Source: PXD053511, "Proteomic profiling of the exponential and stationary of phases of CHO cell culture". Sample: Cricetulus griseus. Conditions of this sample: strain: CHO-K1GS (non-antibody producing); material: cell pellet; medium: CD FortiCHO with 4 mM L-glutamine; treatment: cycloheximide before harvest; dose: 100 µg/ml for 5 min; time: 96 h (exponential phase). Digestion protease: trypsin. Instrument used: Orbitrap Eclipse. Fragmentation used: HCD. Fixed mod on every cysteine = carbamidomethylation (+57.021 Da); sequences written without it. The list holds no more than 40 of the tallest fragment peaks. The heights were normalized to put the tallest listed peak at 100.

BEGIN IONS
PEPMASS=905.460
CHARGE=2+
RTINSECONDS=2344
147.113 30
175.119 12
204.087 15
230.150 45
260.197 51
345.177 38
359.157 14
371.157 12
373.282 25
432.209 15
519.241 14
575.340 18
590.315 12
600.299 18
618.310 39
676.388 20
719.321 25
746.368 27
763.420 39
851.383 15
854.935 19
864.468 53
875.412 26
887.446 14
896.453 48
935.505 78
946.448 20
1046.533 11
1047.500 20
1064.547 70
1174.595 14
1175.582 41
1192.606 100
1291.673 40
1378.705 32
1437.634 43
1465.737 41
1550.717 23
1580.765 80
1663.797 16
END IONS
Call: TKDSSVQEATSTSDILK (prob. 0.99)
Bond coverage: 15 of 16
Explained peaks: 1192.61 [y11], 1580.77 [y15], 935.51 [y9], 1064.55 [y10], 864.47 [y8], 260.20 [y2], 896.45 [precursor-H2O²⁺], 230.15 [b2], 1437.63 [b14], 1175.58 [y11-NH3], 1465.74 [y14], 1291.67 [y12], 618.31 [b6], 763.42 [y7], 345.18 [b3], 1378.71 [y13], 147.11 [y1], 746.37 [b7], 875.41 [b8], 373.28 [y3], 719.32 [b14²⁺], 1550.72 [b15], 946.45 [b9], 676.39 [y6], 1047.50 [b10], 854.94 [y16²⁺], 600.30 [b6-H2O], 575.34 [y5], 1663.80 [b16], 432.21 [b4], 1174.60 [y11-H2O], 519.24 [b5], 590.32 [a6], 1046.53 [y10-H2O]